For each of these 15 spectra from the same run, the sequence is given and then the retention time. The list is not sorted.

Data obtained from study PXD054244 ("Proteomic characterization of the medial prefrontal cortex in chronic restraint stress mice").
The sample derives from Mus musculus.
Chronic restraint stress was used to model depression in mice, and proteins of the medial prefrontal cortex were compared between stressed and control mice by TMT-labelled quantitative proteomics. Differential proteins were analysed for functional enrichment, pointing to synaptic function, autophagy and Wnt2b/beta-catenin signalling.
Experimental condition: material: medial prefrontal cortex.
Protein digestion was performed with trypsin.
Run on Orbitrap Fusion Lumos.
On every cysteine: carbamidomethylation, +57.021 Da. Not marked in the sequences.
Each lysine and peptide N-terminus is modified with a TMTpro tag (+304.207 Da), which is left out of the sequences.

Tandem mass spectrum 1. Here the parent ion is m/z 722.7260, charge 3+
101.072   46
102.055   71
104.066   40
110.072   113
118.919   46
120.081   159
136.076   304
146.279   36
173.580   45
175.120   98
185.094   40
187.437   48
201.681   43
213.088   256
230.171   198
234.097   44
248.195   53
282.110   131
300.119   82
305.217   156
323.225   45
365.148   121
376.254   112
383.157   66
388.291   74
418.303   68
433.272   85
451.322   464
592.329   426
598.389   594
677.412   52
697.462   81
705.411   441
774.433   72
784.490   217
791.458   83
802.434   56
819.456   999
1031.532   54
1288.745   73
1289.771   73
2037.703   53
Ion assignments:
| m/z | ion |
|---|---|
| 451.322 | y1 +K |
| 598.389 | y2 +F |
| 697.462 | y3 +V |
| 784.490 | y4 +S |
| 376.254 | b1 +A |
| 592.329 | b3 +SE |
| 705.411 | b4 +L |
| 819.456 | b5 +N |
| 1031.532 | b7 +PD |
| 802.434 | b5-NH3 |
| 791.458 | a5 |
| 185.094 | internal-PD-CO |
| 213.088 | internal-PD |
| 282.110 | internal-PDS-H2O |
| 300.119 | internal-PDS |
| 102.055 | immonium E |
| 120.081 | immonium F |
| 136.076 | immonium Y |
| 305.217 | intact tag |
ID: ASELNPDSTYSVFK (firm, 99%)
RT (min): 43.6

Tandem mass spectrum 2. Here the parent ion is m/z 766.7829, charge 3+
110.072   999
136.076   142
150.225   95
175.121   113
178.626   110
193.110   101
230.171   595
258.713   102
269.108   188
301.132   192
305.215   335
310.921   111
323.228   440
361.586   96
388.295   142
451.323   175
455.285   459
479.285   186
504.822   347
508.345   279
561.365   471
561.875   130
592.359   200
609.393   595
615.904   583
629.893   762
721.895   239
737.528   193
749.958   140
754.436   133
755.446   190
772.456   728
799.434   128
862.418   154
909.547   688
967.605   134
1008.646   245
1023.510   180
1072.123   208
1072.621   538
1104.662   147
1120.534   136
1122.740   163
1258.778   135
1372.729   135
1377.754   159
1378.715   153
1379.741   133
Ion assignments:
| m/z | ion |
|---|---|
| 451.323 | y1 +K |
| 508.345 | y2 +G |
| 609.393 | y3 +T |
| 772.456 | y4 +Y |
| 737.528 | b1 +K |
| 455.285 | b3(2+) +GD |
| 1008.646 | b4 +V |
| 504.822 | b4(2+) |
| 561.365 | b5(2+) +L |
| 1258.778 | b6 +H |
| 629.893 | b6(2+) |
| 592.359 | y3-NH3 |
| 754.436 | y4-H2O |
| 1372.729 | y9-NH3 |
| 269.108 | internal-HM |
| 301.132 | internal-HY |
| 110.072 | immonium H |
| 136.076 | immonium Y |
| 305.215 | intact tag |
ID: KGDVLHMHYTGK (firm, 99%)
RT (min): 27.9

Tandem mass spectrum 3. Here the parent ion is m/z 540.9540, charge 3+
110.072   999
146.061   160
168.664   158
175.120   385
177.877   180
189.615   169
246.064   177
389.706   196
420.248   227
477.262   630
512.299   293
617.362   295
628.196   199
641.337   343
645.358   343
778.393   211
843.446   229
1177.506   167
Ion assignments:
| m/z | ion |
|---|---|
| 175.120 | y1 +R |
| 512.299 | y4 +LSH |
| 641.337 | y5 +E |
| 778.393 | y6 +H |
| 389.706 | y6(2+) |
| 420.248 | b1 +D |
| 477.262 | b2 +G |
| 645.358 | b4 +PA |
| 843.446 | b6 +PT |
| 617.362 | a4 |
| 110.072 | immonium H |
ID: DGPAPTHELSHR (firm, 99%)
RT (min): 19.1

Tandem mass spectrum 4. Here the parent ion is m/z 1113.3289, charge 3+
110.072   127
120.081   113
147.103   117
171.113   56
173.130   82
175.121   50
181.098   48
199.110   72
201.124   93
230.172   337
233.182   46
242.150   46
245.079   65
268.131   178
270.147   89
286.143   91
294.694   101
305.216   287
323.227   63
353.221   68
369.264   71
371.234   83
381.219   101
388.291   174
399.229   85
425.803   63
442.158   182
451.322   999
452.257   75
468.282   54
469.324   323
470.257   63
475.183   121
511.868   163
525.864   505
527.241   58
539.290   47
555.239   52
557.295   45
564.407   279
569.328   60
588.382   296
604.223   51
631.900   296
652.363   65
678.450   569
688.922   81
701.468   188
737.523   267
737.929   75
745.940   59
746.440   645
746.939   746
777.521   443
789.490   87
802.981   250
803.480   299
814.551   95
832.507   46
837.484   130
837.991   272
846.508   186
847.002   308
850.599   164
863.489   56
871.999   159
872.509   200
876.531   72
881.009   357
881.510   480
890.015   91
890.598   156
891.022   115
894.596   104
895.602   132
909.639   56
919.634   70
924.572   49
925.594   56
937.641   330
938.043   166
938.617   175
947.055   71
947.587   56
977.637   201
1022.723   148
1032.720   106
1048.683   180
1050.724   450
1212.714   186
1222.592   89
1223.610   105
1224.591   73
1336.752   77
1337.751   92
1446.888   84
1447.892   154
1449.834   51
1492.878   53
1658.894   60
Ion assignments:
| m/z | ion |
|---|---|
| 451.322 | y1 +K |
| 564.407 | y2 +L |
| 678.450 | y3 +N |
| 777.521 | y4 +V |
| 890.598 | y5 +L |
| 977.637 | y6 +S |
| 1048.683 | y7 +A |
| 1446.888 | y11 |
| 737.523 | b1 +K |
| 369.264 | b1(2+) |
| 850.599 | b2 +L |
| 425.803 | b2(2+) |
| 937.641 | b3 +S |
| 469.324 | b3(2+) |
| 1050.724 | b4 +I |
| 525.864 | b4(2+) |
| 631.900 | b6(2+) +PD |
| 688.922 | b7(2+) +N |
| 746.440 | b8(2+) +D |
| 802.981 | b9(2+) +L |
| 846.508 | b10(2+) +S |
| 890.015 | b11(2+) +S |
| 919.634 | b3-H2O |
| 1032.720 | b4-H2O |
| 737.929 | b8-NH3(2+) |
| 837.484 | b10-H2O(2+) |
| 837.991 | b10-NH3(2+) |
| 881.009 | b11-H2O(2+) |
| 881.510 | b11-NH3(2+) |
| 938.043 | b12-NH3(2+) |
| 909.639 | a3 |
| 1022.723 | a4 |
| 171.113 | internal-PT-CO |
| 173.130 | internal-LS-CO |
| 181.098 | internal-PT-H2O |
| 199.110 | internal-PT |
| 201.124 | internal-LS |
| 268.131 | internal-PTS-H2O |
| 286.143 | internal-PTS |
| 399.229 | internal-SLPT |
| 442.158 | internal-PDND |
| 555.239 | internal-PDNDL |
| 557.295 | internal-PTSIAS |
| 305.216 | intact tag |
| 746.939 | b8(2+)+i |
| 803.480 | b9(2+)+i |
| 847.002 | b10(2+)+i |
ID: KLSIPDNDLSSLPTSIASLVNLK (good, 90%)
RT (min): 58.4

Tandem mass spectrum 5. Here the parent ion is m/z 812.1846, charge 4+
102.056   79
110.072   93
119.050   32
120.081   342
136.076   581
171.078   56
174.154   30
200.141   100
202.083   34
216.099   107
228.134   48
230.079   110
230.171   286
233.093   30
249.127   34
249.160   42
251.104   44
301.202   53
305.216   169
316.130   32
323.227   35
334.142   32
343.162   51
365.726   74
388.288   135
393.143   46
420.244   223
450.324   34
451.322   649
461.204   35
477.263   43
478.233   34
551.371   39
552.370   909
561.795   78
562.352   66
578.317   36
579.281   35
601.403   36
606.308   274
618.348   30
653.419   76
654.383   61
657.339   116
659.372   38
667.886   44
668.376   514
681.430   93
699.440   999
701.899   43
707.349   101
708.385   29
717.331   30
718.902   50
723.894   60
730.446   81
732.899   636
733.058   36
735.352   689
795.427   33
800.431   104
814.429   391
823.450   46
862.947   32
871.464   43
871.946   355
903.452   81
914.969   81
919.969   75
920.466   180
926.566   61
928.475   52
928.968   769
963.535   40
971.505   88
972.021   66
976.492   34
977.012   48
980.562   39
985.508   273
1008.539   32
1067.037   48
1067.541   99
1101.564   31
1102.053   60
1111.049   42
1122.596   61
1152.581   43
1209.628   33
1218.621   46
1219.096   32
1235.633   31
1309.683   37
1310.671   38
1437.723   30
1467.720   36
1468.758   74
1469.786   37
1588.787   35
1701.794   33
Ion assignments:
| m/z | ion |
|---|---|
| 451.322 | y1 +K |
| 552.370 | y2 +T |
| 699.440 | y3 +F |
| 926.566 | y5 +NI |
| 420.244 | b1 +D |
| 477.263 | b2 +G |
| 606.308 | b3 +E |
| 735.352 | b4 +E |
| 668.376 | b7(2+) +PAK |
| 732.899 | b8(2+) +E |
| 814.429 | b9(2+) +Y |
| 928.475 | b11(2+) +NN |
| 681.430 | y3-H2O |
| 659.372 | b7-H2O(2+) |
| 723.894 | b8-H2O(2+) |
| 862.947 | b10-NH3(2+) |
| 919.969 | b11-NH3(2+) |
| 578.317 | a3 |
| 200.141 | internal-NI-CO |
| 216.099 | internal-TN |
| 228.134 | internal-NI |
| 233.093 | internal-YS-H2O |
| 249.127 | internal-FT |
| 251.104 | internal-YS |
| 478.233 | internal-NIYS |
| 562.352 | internal-KE |
| 601.403 | internal-PAK |
| 730.446 | internal-EPAK |
| 102.056 | immonium E |
| 120.081 | immonium F |
| 136.076 | immonium Y |
| 305.216 | intact tag |
ID: DGEEPAKEYNNIYSTNIFTK (firm, 99%)
RT (min): 43.3

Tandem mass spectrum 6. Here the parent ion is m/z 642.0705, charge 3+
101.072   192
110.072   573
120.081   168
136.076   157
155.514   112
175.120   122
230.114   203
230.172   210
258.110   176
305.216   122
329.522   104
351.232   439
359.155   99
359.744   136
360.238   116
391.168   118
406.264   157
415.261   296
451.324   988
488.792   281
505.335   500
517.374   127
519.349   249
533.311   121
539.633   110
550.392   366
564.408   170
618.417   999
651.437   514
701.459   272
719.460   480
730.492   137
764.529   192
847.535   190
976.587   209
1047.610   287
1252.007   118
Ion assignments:
| m/z | ion |
|---|---|
| 451.324 | y1 +K |
| 550.392 | y2 +V |
| 651.437 | y3 +T |
| 764.529 | y4 +I |
| 406.264 | b1 +T |
| 505.335 | b2 +V |
| 618.417 | b3 +L |
| 719.460 | b4 +T |
| 847.535 | b5 +Q |
| 976.587 | b6 +E |
| 1047.610 | b7 +A |
| 701.459 | b4-H2O |
| 230.114 | internal-TQ |
| 258.110 | internal-QE |
| 101.072 | immonium Q |
| 305.216 | intact tag |
ID: TVLTQEAIITVK (good, 90%); else TVLTQEALITVK (speculative, 5%)
RT (min): 44.8

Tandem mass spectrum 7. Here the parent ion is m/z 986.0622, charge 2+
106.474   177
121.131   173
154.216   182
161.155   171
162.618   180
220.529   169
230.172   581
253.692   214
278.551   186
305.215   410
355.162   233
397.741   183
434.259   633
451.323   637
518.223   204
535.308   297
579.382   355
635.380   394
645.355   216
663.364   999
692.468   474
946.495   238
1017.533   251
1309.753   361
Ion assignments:
| m/z | ion |
|---|---|
| 451.323 | y1 +K |
| 579.382 | y2 +Q |
| 692.468 | y3 +I |
| 434.259 | b1 +E |
| 535.308 | b2 +T |
| 663.364 | b3 +Q |
| 946.495 | b6 +PGE |
| 1017.533 | b7 +A |
| 645.355 | b3-H2O |
| 635.380 | a3 |
| 355.162 | internal-PGEA |
| 305.215 | intact tag |
ID: ETQPGEAYVIQK (firm, 99%)
RT (min): 33.6

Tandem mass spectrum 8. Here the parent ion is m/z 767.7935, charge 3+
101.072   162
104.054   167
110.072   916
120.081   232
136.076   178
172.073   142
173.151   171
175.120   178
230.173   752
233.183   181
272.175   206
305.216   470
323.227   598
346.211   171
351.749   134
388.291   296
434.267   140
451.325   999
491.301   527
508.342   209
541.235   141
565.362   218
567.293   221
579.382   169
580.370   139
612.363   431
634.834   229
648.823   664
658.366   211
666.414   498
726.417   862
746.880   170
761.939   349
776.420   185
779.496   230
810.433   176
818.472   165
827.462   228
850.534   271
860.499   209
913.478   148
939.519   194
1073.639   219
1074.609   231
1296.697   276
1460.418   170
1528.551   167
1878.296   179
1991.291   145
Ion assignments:
| m/z | ion |
|---|---|
| 451.325 | y1 +K |
| 579.382 | y2 +Q |
| 666.414 | y3 +S |
| 779.496 | y4 +L |
| 850.534 | y5 +A |
| 491.301 | b3(2+) +EKD |
| 612.363 | b5(2+) +IE |
| 726.417 | b7(2+) +ID |
| 761.939 | b8(2+) +A |
| 818.472 | b9(2+) +L |
| 101.072 | immonium Q |
| 305.216 | intact tag |
ID: EKDIEIDALSQK (firm, 99%)
RT (min): 38.0

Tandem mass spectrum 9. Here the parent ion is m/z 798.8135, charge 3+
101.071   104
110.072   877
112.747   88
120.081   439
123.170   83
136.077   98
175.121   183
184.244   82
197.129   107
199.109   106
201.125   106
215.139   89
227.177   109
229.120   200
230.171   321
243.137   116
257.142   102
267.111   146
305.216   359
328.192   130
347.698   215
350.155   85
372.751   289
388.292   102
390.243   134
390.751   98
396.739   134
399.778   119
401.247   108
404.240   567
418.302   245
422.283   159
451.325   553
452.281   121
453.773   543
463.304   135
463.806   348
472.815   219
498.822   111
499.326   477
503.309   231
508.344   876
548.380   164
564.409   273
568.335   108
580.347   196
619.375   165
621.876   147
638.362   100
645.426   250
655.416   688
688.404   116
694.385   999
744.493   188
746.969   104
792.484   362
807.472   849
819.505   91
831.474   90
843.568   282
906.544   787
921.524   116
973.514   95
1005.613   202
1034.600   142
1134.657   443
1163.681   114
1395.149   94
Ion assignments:
| m/z | ion |
|---|---|
| 451.325 | y1 +K |
| 508.344 | y2 +G |
| 655.416 | y3 +F |
| 792.484 | y4 +H |
| 396.739 | y4(2+) |
| 921.524 | y5 +E |
| 1034.600 | y6 +I |
| 452.281 | b1 +F |
| 580.347 | b2 +Q |
| 694.385 | b3 +N |
| 807.472 | b4 +I |
| 906.544 | b5 +V |
| 1005.613 | b6 +V |
| 1134.657 | b7 +E |
| 621.876 | y8-H2O(2+) |
| 201.125 | internal-VE-CO |
| 215.139 | internal-EI-CO |
| 227.177 | internal-IL |
| 229.120 | internal-VE |
| 243.137 | internal-EI |
| 267.111 | internal-EH |
| 328.192 | internal-VVE |
| 101.071 | immonium Q |
| 110.072 | immonium H |
| 120.081 | immonium F |
| 305.216 | intact tag |
ID: FQNIVVEILIEHFGK (firm, 99%)
RT (min): 60.4

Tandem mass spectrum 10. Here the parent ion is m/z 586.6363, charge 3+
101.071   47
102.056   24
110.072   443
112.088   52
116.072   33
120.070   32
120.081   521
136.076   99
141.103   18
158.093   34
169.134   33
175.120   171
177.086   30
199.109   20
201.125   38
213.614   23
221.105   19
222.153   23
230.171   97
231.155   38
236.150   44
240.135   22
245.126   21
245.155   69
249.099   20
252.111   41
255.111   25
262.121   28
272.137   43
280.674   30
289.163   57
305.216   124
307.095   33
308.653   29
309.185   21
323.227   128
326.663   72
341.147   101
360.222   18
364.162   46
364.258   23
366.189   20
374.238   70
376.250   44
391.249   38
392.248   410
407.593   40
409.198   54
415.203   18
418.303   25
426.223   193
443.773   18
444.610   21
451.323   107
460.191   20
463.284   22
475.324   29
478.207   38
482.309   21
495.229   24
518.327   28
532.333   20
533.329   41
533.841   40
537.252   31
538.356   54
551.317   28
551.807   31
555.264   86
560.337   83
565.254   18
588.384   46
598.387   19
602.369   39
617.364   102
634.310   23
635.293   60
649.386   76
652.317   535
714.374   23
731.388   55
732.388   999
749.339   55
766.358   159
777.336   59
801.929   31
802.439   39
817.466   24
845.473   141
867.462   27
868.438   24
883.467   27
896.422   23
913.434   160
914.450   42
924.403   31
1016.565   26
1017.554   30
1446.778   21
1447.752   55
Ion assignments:
| m/z | ion |
|---|---|
| 175.120 | y1 +R |
| 289.163 | y2 +N |
| 426.223 | y3 +H |
| 213.614 | y3(2+) |
| 555.264 | y4 +E |
| 652.317 | y5 +P |
| 326.663 | y5(2+) |
| 766.358 | y6 +N |
| 913.434 | y7 +F |
| 392.248 | b1 +S |
| 560.337 | b3 +PA |
| 617.364 | b4 +G |
| 732.388 | b5 +D |
| 845.473 | b6 +I |
| 158.093 | y1-NH3 |
| 272.137 | y2-NH3 |
| 409.198 | y3-NH3 |
| 537.252 | y4-H2O |
| 634.310 | y5-H2O |
| 749.339 | y6-NH3 |
| 714.374 | b5-H2O |
| 364.258 | a1 |
| 252.111 | internal-HN |
| 262.121 | internal-FN |
| 341.147 | internal-NPE |
| 364.162 | internal-PEH |
| 478.207 | internal-NPEH |
| 102.056 | immonium E |
| 110.072 | immonium H |
| 112.088 | immonium R-NH3 |
| 120.081 | immonium F |
| 305.216 | intact tag |
ID: SPAGDIFNPEHNR (firm, 99%)
RT (min): 30.6

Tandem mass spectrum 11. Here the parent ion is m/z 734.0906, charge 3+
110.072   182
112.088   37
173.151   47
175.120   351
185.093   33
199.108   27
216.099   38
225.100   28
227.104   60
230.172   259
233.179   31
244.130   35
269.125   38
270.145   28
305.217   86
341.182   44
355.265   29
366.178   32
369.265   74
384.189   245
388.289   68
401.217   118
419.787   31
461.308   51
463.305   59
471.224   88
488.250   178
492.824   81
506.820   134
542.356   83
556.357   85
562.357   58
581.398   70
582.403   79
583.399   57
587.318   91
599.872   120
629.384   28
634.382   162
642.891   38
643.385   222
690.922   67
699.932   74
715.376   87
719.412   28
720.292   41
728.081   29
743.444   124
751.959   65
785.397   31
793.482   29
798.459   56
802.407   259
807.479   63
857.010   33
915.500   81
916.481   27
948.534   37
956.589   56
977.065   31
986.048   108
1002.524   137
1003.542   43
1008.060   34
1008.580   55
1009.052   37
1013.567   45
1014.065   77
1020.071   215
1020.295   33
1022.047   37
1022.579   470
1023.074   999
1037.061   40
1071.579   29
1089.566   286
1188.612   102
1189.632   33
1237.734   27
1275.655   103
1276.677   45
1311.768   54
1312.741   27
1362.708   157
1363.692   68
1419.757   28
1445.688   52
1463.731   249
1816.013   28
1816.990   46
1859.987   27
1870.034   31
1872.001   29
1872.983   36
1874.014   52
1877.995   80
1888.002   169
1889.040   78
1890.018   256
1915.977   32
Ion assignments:
| m/z | ion |
|---|---|
| 175.120 | y1 +R |
| 401.217 | y3 +PE |
| 488.250 | y4 +S |
| 587.318 | y5 +V |
| 715.376 | y6 +Q |
| 802.407 | y7 +S |
| 915.500 | y8 +I |
| 1002.524 | y9 +S |
| 1089.566 | y10 +S |
| 1188.612 | y11 +V |
| 1275.655 | y12 +S |
| 1362.708 | y13 +S |
| 1463.731 | y14 +T |
| 369.265 | b1(2+) +K |
| 419.787 | b2(2+) +T |
| 463.305 | b3(2+) +S |
| 506.820 | b4(2+) +S |
| 556.357 | b5(2+) +V |
| 599.872 | b6(2+) +S |
| 643.385 | b7(2+) +S |
| 699.932 | b8(2+) +I |
| 743.444 | b9(2+) +S |
| 807.479 | b10(2+) +Q |
| 857.010 | b11(2+) +V |
| 1013.567 | b14(2+) +SPE |
| 384.189 | y3-NH3 |
| 471.224 | y4-NH3 |
| 785.397 | y7-NH3 |
| 634.382 | b7-H2O(2+) |
| 690.922 | b8-H2O(2+) |
| 798.459 | b10-H2O(2+) |
| 728.081 | parent-H2O(3+) |
| 185.093 | internal-SP |
| 199.108 | internal-PE-CO |
| 216.099 | internal-SQ |
| 227.104 | internal-PE |
| 112.088 | immonium R-NH3 |
| 305.217 | intact tag |
| 1014.065 | b14(2+)+i |
ID: KTSSVSSISQVSPER (firm, 99%)
RT (min): 26.1

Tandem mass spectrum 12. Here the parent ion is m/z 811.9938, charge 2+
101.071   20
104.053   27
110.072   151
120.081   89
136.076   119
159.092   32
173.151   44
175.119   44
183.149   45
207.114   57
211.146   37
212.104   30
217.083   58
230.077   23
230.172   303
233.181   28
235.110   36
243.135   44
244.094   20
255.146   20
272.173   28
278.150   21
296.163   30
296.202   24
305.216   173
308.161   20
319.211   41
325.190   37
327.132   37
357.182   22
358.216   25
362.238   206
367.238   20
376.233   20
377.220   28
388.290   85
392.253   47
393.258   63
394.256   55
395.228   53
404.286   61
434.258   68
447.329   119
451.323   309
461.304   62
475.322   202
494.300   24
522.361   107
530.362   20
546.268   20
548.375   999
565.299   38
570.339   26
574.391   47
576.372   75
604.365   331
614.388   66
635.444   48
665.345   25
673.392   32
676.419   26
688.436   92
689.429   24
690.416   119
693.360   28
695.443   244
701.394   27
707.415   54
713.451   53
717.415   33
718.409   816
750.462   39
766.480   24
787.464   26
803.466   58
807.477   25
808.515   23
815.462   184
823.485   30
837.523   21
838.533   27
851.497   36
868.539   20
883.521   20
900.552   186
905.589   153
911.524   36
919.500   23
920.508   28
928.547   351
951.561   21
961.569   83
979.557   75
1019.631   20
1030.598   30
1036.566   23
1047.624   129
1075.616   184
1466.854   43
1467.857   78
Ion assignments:
| m/z | ion |
|---|---|
| 451.323 | y1 +K |
| 548.375 | y2 +P |
| 695.443 | y3 +F |
| 905.589 | y5 +PL |
| 1019.631 | y6 +N |
| 362.238 | b1 +G |
| 475.322 | b2 +L |
| 604.365 | b3 +E |
| 718.409 | b4 +N |
| 815.462 | b5 +P |
| 928.547 | b6 +L |
| 1075.616 | b7 +F |
| 530.362 | y2-H2O |
| 911.524 | b6-NH3 |
| 447.329 | a2 |
| 576.372 | a3 |
| 690.416 | a4 |
| 787.464 | a5 |
| 900.552 | a6 |
| 1047.624 | a7 |
| 183.149 | internal-PL-CO |
| 211.146 | internal-PL |
| 212.104 | internal-NP |
| 243.135 | internal-LE |
| 244.094 | internal-EN |
| 325.190 | internal-NPL |
| 358.216 | internal-PLF |
| 120.081 | immonium F |
| 305.216 | intact tag |
ID: GLENPLFPK (firm, 99%)
RT (min): 45.5

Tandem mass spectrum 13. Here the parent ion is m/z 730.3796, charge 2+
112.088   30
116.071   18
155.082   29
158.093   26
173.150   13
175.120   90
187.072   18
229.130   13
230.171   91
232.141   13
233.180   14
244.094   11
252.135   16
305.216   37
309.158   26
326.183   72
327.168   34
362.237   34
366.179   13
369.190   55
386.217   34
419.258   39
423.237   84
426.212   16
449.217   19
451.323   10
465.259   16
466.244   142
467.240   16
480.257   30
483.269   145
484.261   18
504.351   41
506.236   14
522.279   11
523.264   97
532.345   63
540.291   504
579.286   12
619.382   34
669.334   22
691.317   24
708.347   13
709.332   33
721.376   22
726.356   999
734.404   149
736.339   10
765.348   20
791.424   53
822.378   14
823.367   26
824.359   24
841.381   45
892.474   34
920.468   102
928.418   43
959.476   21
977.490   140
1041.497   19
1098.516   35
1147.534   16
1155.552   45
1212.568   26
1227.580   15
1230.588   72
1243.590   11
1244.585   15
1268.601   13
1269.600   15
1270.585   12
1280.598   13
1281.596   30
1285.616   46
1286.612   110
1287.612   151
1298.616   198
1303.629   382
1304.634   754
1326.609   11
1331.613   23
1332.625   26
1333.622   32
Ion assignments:
| m/z | ion |
|---|---|
| 175.120 | y1 +R |
| 232.141 | y2 +G |
| 386.217 | y4 +PG |
| 483.269 | y5 +P |
| 540.291 | y6 +G |
| 669.334 | y7 +E |
| 726.356 | y8 +G |
| 841.381 | y9 +D |
| 928.418 | y10 +S |
| 1041.497 | y11 +L |
| 1098.516 | y12 +G |
| 362.237 | b1 +G |
| 419.258 | b2 +G |
| 532.345 | b3 +L |
| 734.404 | b5 +SD |
| 791.424 | b6 +G |
| 920.468 | b7 +E |
| 977.490 | b8 +G |
| 158.093 | y1-NH3 |
| 369.190 | y4-NH3 |
| 466.244 | y5-NH3 |
| 523.264 | y6-NH3 |
| 708.347 | y8-H2O |
| 709.332 | y8-NH3 |
| 823.367 | y9-H2O |
| 824.359 | y9-NH3 |
| 959.476 | b8-H2O |
| 504.351 | a3 |
| 892.474 | a7 |
| 721.376 | parent-H2O(2+) |
| 155.082 | internal-GP |
| 187.072 | internal-GE |
| 244.094 | internal-GEG |
| 252.135 | internal-GPP |
| 309.158 | internal-GPPG |
| 112.088 | immonium R-NH3 |
| 305.216 | intact tag |
ID: GGLSDGEGPPGGR (firm, 99%)
RT (min): 22.7

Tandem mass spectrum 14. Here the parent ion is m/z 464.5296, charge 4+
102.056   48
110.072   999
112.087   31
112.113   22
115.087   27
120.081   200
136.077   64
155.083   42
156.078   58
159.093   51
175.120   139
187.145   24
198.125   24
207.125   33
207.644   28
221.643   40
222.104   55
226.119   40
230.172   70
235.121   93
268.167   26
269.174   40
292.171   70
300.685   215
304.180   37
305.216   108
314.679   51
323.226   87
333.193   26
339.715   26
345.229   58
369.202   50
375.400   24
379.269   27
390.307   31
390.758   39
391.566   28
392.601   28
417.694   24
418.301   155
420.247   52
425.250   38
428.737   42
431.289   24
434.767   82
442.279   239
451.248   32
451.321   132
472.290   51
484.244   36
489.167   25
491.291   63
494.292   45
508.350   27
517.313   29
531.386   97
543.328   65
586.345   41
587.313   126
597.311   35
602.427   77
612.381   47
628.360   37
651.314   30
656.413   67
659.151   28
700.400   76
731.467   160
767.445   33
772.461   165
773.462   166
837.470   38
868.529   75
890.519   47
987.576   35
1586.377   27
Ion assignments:
| m/z | ion |
|---|---|
| 175.120 | y1 +R |
| 345.229 | y3 +GI |
| 442.279 | y4 +P |
| 221.643 | y4(2+) |
| 543.328 | y5 +T |
| 656.413 | y6 +L |
| 890.519 | y8 +PH |
| 987.576 | y9 +P |
| 494.292 | y9(2+) |
| 418.301 | b1 +L |
| 531.386 | b2 +L |
| 602.427 | b3 +A |
| 731.467 | b4 +E |
| 868.529 | b5 +H |
| 434.767 | b5(2+) |
| 425.250 | y4-NH3 |
| 390.307 | a1 |
| 155.083 | internal-PG |
| 207.125 | internal-HP-CO |
| 235.121 | internal-HP |
| 268.167 | internal-PGI |
| 102.056 | immonium E |
| 110.072 | immonium H |
| 112.087 | immonium R-NH3 |
| 305.216 | intact tag |
ID: LLAEHPPHLTPGIR (firm, 99%)
RT (min): 32.1

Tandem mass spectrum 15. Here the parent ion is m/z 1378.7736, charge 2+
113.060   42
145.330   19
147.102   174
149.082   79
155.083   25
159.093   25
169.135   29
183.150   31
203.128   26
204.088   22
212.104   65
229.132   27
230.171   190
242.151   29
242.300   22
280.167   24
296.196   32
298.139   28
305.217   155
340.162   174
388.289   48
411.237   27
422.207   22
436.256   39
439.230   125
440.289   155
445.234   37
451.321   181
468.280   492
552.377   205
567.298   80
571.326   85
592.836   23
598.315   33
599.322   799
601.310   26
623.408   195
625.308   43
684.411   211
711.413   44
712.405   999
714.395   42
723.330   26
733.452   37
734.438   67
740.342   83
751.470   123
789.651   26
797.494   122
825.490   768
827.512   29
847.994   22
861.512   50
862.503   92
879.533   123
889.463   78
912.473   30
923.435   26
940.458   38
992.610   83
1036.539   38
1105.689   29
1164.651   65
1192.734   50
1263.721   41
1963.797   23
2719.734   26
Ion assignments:
| m/z | ion |
|---|---|
| 451.321 | y1 +K |
| 552.377 | y2 +T |
| 623.408 | y3 +A |
| 751.470 | y4 +Q |
| 879.533 | y5 +Q |
| 992.610 | y6 +I |
| 1105.689 | y7 +I |
| 1192.734 | y8 +S |
| 468.280 | b1 +Y |
| 599.322 | b2 +M |
| 712.405 | b3 +L |
| 825.490 | b4 +L |
| 1164.651 | b7 +PNQ |
| 1263.721 | b8 +V |
| 733.452 | y4-H2O |
| 734.438 | y4-NH3 |
| 861.512 | y5-H2O |
| 862.503 | y5-NH3 |
| 440.289 | a1 |
| 571.326 | a2 |
| 684.411 | a3 |
| 797.494 | a4 |
| 212.104 | internal-PN |
| 242.151 | internal-IQ |
| 340.162 | internal-PNQ |
| 439.230 | internal-PNQV |
| 625.308 | internal-PNQVW |
| 740.342 | internal-PNQVWD |
| 159.093 | immonium W |
| 305.217 | intact tag |
ID: YMLLPNQVWDSIIQQATK (firm, 99%)
RT (min): 60.5